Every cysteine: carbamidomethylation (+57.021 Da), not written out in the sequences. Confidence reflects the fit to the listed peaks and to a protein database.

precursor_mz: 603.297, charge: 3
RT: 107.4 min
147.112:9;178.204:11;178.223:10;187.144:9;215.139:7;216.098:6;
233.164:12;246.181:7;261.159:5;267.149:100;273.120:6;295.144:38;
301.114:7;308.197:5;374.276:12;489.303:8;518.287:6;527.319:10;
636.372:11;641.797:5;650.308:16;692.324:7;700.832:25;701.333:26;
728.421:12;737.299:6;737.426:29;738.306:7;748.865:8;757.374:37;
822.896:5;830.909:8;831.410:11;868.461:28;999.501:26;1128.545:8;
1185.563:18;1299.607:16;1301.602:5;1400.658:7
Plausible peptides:
1. FFLTNGEMMTFDKVK, 0.99
PTMs: none; Bond coverage: 14 of 14; Precursor neutral mass: 1806.869 Da
Peak annotations: y1 (147.112); internal LT-CO (187.144); internal LT (215.139); internal TN (216.098); internal FL-CO (233.164); y2 (246.181); internal FL (261.159); a2 (267.149); internal TNG (273.120); b2 (295.144); internal NGE (301.114); y3 (374.276); y4 (489.303); y5 (636.372); y11-NH3 2+ (641.797); y11 2+ (650.308); y12-NH3 2+ (692.324); y12 2+ (700.832); y12 2+ isotope (701.333); y6 (737.426); y13-NH3 2+ (748.865); y13 2+ (757.374); y14 2+ (830.909); y14 2+ isotope (831.410); y7 (868.461); y8 (999.501); y9 (1128.545); y10 (1185.563); y11 (1299.607); y12 (1400.658)

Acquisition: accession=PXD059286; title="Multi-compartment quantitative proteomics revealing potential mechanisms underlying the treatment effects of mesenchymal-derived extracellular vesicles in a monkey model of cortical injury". Sample: Macaca mulatta. Recorded for this sample: material: depleted plasma; health: cortical injury of primary motor cortex; time: 14 days after injury (before second infusion). Protease: trypsin. Spectra were acquired by HCD fragmentation; the instrument was Orbitrap Fusion Lumos.